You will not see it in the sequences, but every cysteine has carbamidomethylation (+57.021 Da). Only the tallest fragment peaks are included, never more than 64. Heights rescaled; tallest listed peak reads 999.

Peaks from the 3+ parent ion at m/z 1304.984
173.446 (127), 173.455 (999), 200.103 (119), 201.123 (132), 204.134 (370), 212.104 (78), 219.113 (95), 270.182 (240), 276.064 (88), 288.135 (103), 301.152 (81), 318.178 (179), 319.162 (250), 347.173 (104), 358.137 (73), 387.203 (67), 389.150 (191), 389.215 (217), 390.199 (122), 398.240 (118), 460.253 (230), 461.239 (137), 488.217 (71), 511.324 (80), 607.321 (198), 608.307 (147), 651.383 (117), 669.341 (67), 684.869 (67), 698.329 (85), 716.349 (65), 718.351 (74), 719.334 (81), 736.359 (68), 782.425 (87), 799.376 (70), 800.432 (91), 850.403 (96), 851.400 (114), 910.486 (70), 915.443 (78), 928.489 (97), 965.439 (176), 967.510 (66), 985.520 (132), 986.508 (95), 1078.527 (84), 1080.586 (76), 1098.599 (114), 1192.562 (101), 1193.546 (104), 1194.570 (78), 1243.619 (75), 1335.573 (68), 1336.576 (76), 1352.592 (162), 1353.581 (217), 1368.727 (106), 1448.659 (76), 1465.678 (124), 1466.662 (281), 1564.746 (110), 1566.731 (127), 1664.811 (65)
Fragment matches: 204.13 y2+ +GK, 318.18 y3+ +N, 389.22 y4+ +A, 460.25 y5+ +A, 607.32 y6+ +F, 736.36 y7+ +E, 850.40 y8+ +N, 1192.56 y11+ +DIN, 1352.59 y12+ +C, 1465.68 y13+ +L, 1564.75 y14+ +V, 270.18 b3+ +VGI, 511.32 b6+ +IGA, 800.43 b9+ +GTM, 928.49 b11+ +GA, 985.52 b12+ +G, 1098.60 b13+ +I, 1368.73 b16+ +AQA, 301.15 y3-NH3+, 718.35 y7-H2O+, 719.33 y7-NH3+, 1335.57 y12-NH3+, 1448.66 y13-NH3+, 651.38 b8-H2O+, 782.43 b9-H2O+, 910.49 b11-H2O+, 967.51 b12-H2O+, 1080.59 b13-H2O+, 200.10 int AQ, 201.12 int TV, 219.11 int AF, 276.06 int CD, 347.17 int QAF, 358.14 int NNE, 389.15 int LCD, 488.22 int VLCD, 1336.58 y12-NH3+ M+1
Likeliest peptide: VGIIGAGTMGAGIAQAFAQTEGFTVVLCDINNEFAANGK
Certainty: 90%
Close rivals: nothing close
Intensity explained: 53%
Protein match: 3-hydroxyacyl-CoA dehydrogenase, NAD binding domain protein (hbd, D5RAC0)
Residues: 3-41
Species: Fusobacterium nucleatum
Stretches of unproven order: V1-I3, I4-A6, G7-M9, G10-A11, A14-A16, F17-V25, D29-N31, G38-K39

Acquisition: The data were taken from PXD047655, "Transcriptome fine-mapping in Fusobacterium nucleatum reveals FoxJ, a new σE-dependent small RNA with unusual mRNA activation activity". The sample is from Fusobacterium nucleatum subsp. nucleatum ATCC 23726. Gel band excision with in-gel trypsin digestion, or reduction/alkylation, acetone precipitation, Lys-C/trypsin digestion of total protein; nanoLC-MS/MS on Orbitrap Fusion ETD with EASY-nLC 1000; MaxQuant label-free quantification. Conditions of this sample: strain: ATCC 23726; material: cells; genome: NZ_CP028109.1. Proteins were subjected to digestion with trypsin. Fragmentation was carried out by HCD, with Orbitrap Fusion as the instrument.